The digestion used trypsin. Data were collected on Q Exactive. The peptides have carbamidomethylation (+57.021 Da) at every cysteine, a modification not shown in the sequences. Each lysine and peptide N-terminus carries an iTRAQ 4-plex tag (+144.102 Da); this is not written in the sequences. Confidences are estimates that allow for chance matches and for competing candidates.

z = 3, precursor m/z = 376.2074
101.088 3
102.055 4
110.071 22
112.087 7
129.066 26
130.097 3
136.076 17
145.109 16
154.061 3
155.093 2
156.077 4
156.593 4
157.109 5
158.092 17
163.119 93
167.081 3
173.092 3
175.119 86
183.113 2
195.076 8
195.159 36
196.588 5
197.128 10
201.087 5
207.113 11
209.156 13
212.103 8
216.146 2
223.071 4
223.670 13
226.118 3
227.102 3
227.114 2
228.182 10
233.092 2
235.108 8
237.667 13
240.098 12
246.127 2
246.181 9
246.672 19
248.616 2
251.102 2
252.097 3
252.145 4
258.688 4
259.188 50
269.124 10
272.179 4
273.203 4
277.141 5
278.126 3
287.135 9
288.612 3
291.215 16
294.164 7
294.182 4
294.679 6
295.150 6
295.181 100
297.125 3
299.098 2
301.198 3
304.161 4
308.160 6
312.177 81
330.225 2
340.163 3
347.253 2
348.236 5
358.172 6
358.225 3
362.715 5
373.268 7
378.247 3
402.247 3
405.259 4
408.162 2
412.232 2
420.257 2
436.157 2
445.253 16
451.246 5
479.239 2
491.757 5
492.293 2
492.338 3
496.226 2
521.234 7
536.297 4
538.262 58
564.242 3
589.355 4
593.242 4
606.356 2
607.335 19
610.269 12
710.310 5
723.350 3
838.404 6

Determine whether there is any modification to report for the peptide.
Modified: yes (deamidation on N3).

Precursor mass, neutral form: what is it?
Subtract 1.00728 from the m/z and multiply the result by 3: 1125.600 Da.

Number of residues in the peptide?
A total of 7 residues.

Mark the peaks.
y1 175.119, y2 304.161, y4 538.262, y6 710.310, b1²⁺ 209.156, b2²⁺ 237.667, b3 589.355, b3²⁺ 295.181, b5²⁺ 412.232, y1-H2O 157.109, y1-NH3 158.092, y2-NH3 287.135, y3-NH3 358.172, y4-NH3 521.234, E immonium 102.055, R-NH3 immonium 112.087, Y immonium 136.076, tag ion 145.109

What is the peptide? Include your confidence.
1) KGN[+0.9840]YAER (95%)

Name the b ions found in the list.
b1, b2, b3 and b5.